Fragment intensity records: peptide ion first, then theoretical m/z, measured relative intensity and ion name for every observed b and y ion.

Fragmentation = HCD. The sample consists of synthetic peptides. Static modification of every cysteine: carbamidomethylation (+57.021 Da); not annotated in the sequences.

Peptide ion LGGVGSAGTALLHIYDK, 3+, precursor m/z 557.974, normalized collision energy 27
147.113|11 <y1>
171.113|28 <b2>
228.134|22 <b3>
262.140|5 <y2>
327.203|8 <b4>
425.203|11 <y3>
538.287|5 <y4>
565.814|14 <y10^2>
601.332|20 <y11^2>
644.848|16 <y12^2>
673.359|100 <y13^2>
675.346|15 <y5>
722.893|13 <y14^2>
751.404|29 <y15^2>
779.915|59 <y16^2>
788.430|12 <y6>
901.514|8 <y7>
972.551|8 <y8>
1073.599|4 <y9>
1130.620|10 <y10>

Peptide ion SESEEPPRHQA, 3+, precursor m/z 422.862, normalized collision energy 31
217.082|70 <b2>
218.114|3 <y2>
304.667|5 <y5^2>
353.193|69 <y6^2>
355.172|5 <y3>
511.274|6 <y4>
525.752|7 <y9^2>
608.326|44 <y5>
705.379|100 <y6>
834.422|18 <y7>

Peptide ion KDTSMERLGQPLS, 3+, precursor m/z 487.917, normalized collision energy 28
106.050|7 <y1>
219.134|1 <y2>
244.129|1 <b2>
316.187|2 <y3>
424.700|1 <b7^2>
432.209|1 <b4>
481.242|1 <b8^2>
509.753|3 <b9^2>
573.782|100 <b10^2>
622.309|11 <b11^2>
678.851|10 <b12^2>
1146.557|1 <b10>

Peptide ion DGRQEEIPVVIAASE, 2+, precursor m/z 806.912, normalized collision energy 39
148.060|26 <y1>
235.092|48 <y2>
306.130|6 <y3>
329.157|7 <b3>
377.167|2 <y4>
414.696|16 <b7^2>
457.215|2 <b4>
463.222|63 <b8^2>
490.251|2 <y5>
512.757|17 <b9^2>
562.291|11 <b10^2>
586.258|10 <b5>
618.833|1 <b11^2>
715.301|69 <b6>
828.385|100 <b7>
925.437|4 <b8>
1024.506|79 <b9>
1123.574|72 <b10>
1236.658|5 <b11>
1307.695|3 <b12>

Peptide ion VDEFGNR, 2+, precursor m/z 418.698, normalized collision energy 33
175.119|27 <y1>
215.103|49 <b2>
344.145|7 <b3>
346.183|49 <y3>
493.252|64 <y4>
622.294|80 <y5>
737.321|100 <y6>

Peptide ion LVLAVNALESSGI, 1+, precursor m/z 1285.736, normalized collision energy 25
213.160|3 <b2>
326.244|8 <b3>
363.187|3 <y4>
397.281|34 <b4>
492.230|6 <y5>
496.349|28 <b5>
605.314|6 <y6>
610.392|20 <b6>
676.351|8 <y7>
681.429|100 <b7>
790.394|26 <y8>
794.513|49 <b8>
889.463|10 <y9>
923.556|56 <b9>
960.500|5 <y10>
1010.588|28 <b10>
1073.584|7 <y11>
1097.620|10 <b11>
1154.642|9 <b12>

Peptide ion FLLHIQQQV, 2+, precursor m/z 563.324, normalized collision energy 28
118.086|20 <y1>
246.145|24 <y2>
261.160|43 <b2>
374.203|8 <y3>
376.726|13 <b6^2>
440.756|59 <b7^2>
504.785|21 <b8^2>
511.303|38 <b4>
624.387|44 <b5>
752.445|100 <b6>
865.489|20 <y7>
880.504|89 <b7>
1008.562|28 <b8>

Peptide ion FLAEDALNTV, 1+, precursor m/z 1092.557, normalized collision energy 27
219.134|2 <y2>
261.160|11 <b2>
332.197|17 <b3>
333.177|6 <y3>
446.261|4 <y4>
461.239|13 <b4>
517.298|5 <y5>
576.266|32 <b5>
632.325|5 <y6>
647.304|100 <b6>
760.388|72 <b7>
761.368|10 <y7>
832.405|5 <y8>
874.430|28 <b8>
975.478|42 <b9>

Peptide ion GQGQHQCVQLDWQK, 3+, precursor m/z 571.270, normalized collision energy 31
147.113|25 <y1>
186.087|64 <b2>
243.109|3 <b3>
275.171|20 <y2>
318.646|8 <b6^2>
398.661|9 <b7^2>
448.196|13 <b8^2>
461.251|51 <y3>
508.226|4 <b5>
512.225|12 <b9^2>
576.278|66 <y4>
636.285|10 <b6>
671.322|55 <y10^2>
689.362|94 <y5>
763.862|100 <y12^2>
783.349|3 <b13^2>
796.315|21 <b7>
817.420|68 <y6>
895.384|19 <b8>
916.489|16 <y7>
1076.519|14 <y8>
1204.578|10 <y9>

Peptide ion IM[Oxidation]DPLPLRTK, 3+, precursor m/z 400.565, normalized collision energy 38
147.113|5 <y1>
248.160|3 <y2>
261.127|8 <b2>
307.703|11 <y5^2>
364.245|1 <y6^2>
376.154|33 <b3>
404.262|9 <y3>
412.771|1 <y7^2>
470.285|1 <y8^2>
473.206|5 <b4>
517.346|19 <y4>
586.291|1 <b5>
614.398|100 <y5>
727.482|7 <y6>
824.535|14 <y7>
939.562|1 <y8>

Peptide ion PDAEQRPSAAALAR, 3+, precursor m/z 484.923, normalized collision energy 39
175.119|34 <y1>
213.087|23 <b2>
246.156|4 <y2>
284.124|7 <b3>
349.167|1 <b6^2>
359.240|4 <y3>
378.722|4 <y8^2>
413.167|1 <b4>
430.277|6 <y4>
441.209|1 <b8^2>
456.772|4 <y9^2>
476.728|1 <b9^2>
501.314|6 <y5>
520.802|43 <y10^2>
547.765|1 <b11^2>
572.352|5 <y6>
585.323|13 <y11^2>
620.841|71 <y12^2>
659.383|6 <y7>
678.355|100 <y13^2>
697.326|1 <b6>
756.436|43 <y8>
1094.522|1 <b11>